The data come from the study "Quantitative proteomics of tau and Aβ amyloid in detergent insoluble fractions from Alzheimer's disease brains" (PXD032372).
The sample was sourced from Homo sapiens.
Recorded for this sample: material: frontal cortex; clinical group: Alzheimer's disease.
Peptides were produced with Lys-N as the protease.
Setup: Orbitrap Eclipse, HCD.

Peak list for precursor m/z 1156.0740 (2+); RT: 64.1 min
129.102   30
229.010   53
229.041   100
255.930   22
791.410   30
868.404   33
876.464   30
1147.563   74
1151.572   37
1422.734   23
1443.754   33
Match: KQTIGNSC(+57.02)GTIGLIHAVANNQD (60%)
Observed mass: 2310.133 Da
Fragment ions: 1147.563 (precursor-17(2+)), 1151.572 (y11), 1443.754 (b14), 868.404 (y8), 1422.734 (y14)